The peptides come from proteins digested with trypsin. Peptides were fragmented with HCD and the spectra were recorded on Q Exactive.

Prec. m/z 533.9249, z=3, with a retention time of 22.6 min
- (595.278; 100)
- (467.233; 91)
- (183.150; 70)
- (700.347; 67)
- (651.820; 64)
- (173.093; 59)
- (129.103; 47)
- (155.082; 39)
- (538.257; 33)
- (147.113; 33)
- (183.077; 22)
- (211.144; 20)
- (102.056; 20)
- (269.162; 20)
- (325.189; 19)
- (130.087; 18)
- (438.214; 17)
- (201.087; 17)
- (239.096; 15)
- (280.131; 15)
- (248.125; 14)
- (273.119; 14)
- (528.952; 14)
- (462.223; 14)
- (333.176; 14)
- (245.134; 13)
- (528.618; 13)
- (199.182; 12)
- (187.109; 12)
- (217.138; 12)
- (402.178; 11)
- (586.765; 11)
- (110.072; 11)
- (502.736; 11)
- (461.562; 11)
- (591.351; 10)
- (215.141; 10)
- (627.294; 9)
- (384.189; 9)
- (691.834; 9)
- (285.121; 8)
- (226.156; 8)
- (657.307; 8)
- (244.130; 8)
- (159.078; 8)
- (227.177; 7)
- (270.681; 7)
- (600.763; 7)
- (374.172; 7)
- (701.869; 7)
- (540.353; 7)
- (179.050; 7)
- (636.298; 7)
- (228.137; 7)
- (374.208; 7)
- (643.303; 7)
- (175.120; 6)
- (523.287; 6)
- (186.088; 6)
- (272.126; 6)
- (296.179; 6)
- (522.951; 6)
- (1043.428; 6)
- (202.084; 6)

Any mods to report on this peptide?
No, there is none to report.

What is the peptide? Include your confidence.
1) EAPLNAEQREEGEK, 99%

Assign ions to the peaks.
* 102.06 = a1
* 129.10 = y1-H2O
* 130.09 = y1-NH3
* 147.11 = y1
* 173.09 = a2
* 183.08 = b2-H2O
* 183.15 = int(PL-CO)
* 186.09 = int(NA)
* 201.09 = b2
* 211.14 = int(PL)
* 228.14 = int(LN)
* 280.13 = b3-H2O
* 325.19 = int(PLN)
* 333.18 = y3
* 438.21 = y7++
* 462.22 = y4
* 467.23 = y12+++
* 502.74 = y8++
* 538.26 = y9++
* 586.77 = y10-NH3++
* 595.28 = y10++
* 643.30 = y11-NH3++
* 651.82 = y11++
* 691.83 = y12-NH3++
* 700.35 = y12++